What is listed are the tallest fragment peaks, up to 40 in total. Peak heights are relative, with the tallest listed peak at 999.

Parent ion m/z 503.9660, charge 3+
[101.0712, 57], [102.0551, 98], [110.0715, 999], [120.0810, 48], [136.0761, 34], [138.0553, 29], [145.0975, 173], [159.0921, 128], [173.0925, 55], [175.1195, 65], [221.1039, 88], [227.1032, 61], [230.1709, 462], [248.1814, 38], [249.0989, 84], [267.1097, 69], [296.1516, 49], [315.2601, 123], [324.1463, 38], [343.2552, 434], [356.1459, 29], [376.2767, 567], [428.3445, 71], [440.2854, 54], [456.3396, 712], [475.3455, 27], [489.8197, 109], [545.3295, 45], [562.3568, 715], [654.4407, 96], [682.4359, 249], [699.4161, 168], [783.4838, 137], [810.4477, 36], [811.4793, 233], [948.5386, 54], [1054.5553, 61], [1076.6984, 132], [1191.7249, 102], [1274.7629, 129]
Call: (+229.16)-LLPEEHWK(+229.16)
Probability correct: 99%
Elemental formula: C66[13C]8H114N14[15N]2O17; Precursor mass error: +0.3 ppm; Intensity explained: 83%; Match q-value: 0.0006; Precursor neutral mass: 1508.876 Da
Peak identities:
[101.0712, 57] ?, [102.0551, 98] immonium E, [110.0715, 999] immonium H, [120.0810, 48] ?, [136.0761, 34] ?, [138.0553, 29] ?, [145.0975, 173] ?, [159.0921, 128] immonium W, [173.0925, 55] ?, [175.1195, 65] ?, [221.1039, 88] ?, [227.1032, 61] int. PE, [230.1709, 462] intact tag, [248.1814, 38] ?, [249.0989, 84] int. EH-H2O, [267.1097, 69] int. EH, [296.1516, 49] int. HW-CO, [315.2601, 123] a1, [324.1463, 38] int. HW, [343.2552, 434] b1, [356.1459, 29] int. PEE, [376.2767, 567] y1, [428.3445, 71] a2, [440.2854, 54] ?, [456.3396, 712] b2, [475.3455, 27] ?, [489.8197, 109] ?, [545.3295, 45] y2-NH3, [562.3568, 715] y2, [654.4407, 96] a4, [682.4359, 249] b4, [699.4161, 168] y3, [783.4838, 137] a5, [810.4477, 36] y4-H2O, [811.4793, 233] b5, [948.5386, 54] b6, [1054.5553, 61] y6, [1076.6984, 132] ?, [1191.7249, 102] ?, [1274.7629, 129] ?

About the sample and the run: Sample source (organism): Homo sapiens. Experimental condition: strain: iPSC line with NKX2-1 GFP and SFTPC tdTomato reporters; material: iPSC-derived alveolar epithelial type 2 cells; genotype: doxycycline-inducible KRAS G12D in AAVS1; extract: whole proteome; tmt mix: doxycycline vs vehicle. Proteolytic enzyme: trypsin. What were the spectra measured on? Q Exactive HF-X. Processing: isotope clusters collapsed and converted to charge 1; other peaks left as measured.